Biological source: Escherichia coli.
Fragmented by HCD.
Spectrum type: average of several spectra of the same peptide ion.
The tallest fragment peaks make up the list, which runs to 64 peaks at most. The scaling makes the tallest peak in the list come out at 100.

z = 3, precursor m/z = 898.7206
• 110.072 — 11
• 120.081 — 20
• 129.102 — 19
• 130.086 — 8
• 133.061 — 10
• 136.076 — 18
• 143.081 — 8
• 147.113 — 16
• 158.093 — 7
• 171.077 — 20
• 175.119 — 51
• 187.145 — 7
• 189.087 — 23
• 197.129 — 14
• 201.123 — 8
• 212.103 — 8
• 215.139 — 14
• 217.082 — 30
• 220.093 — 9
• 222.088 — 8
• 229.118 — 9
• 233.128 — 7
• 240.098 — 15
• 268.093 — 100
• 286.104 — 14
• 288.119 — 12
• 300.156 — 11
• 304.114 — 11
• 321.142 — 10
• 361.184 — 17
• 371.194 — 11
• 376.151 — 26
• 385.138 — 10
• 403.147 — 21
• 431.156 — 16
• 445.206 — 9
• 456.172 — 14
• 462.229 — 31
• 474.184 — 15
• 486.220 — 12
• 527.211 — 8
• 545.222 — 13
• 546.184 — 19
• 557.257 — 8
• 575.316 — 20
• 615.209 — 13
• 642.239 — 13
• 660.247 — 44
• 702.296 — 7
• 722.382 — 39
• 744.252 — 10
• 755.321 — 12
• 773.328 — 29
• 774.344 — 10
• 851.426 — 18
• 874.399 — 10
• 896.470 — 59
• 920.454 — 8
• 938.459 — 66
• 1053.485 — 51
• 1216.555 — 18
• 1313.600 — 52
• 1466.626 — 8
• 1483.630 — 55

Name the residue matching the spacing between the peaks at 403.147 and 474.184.
Gap 71.037: alanine (A), residue mass 71.037.

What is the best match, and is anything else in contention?
TDADAADLITSDCDPHDSEFITGER 0.99

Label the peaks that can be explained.
- 110.072: Imm-H
- 120.081: Imm-F
- 143.081: internal AA
- 158.093: y1-NH3
- 175.119: y1
- 187.145: internal IT-CO
- 189.087: a2
- 197.129: internal IT-H2O
- 201.123: internal DL-CO
- 215.139: internal IT
- 217.082: b2
- 229.118: internal DL
- 286.104: internal TSD-H2O
- 288.119: b3
- 300.156: internal ADL
- 304.114: internal TSD
- 361.184: y3
- 371.194: internal AADL
- 385.138: b4-H2O
- 403.147: b4
- 445.206: y4-NH3
- 456.172: b5-H2O
- 462.229: y4
- 474.184: b5
- 527.211: b6-H2O
- 545.222: b6
- 575.316: y5
- 642.239: b7-H2O
- 660.247: b7
- 722.382: y6
- 755.321: b8-H2O
- 773.328: b8
- 774.344: b8 13C
- 851.426: y7
- 920.454: y8-H2O
- 938.459: y8
- 1053.485: y9